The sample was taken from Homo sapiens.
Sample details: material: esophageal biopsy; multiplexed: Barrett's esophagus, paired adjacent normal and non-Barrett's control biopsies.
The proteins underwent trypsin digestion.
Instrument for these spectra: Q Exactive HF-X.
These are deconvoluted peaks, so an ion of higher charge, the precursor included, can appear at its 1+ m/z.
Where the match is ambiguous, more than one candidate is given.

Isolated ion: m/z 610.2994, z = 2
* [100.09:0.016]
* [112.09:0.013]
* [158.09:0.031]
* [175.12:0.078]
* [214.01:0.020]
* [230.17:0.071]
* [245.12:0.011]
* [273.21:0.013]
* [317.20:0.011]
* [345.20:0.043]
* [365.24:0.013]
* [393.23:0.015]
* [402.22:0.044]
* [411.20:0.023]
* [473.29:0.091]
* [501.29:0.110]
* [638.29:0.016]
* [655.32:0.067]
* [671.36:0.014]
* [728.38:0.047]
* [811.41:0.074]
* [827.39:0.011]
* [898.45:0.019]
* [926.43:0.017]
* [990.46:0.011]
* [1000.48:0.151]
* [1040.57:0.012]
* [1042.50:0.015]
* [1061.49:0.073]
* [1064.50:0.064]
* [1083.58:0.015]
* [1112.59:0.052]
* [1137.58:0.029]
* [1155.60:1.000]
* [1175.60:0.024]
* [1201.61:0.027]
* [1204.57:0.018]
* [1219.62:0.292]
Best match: [+229.1629]-DGVP[+15.9949]GGP[+15.9949]GM[+15.9949]R [0.75]
Precursor neutral mass: 1218.584 Da
Ion assignments:
  112.09 Imm-R-NH3
  158.09 y1-NH3
  175.12 y1
  230.17 intact tag
  317.20 a1
  345.20 b1
  402.22 b2
  473.29 a3
  501.29 b3
  655.32 y7-CH4SO
  671.36 b5
  728.38 b6
  811.41 y9-CH4SO
  898.45 b8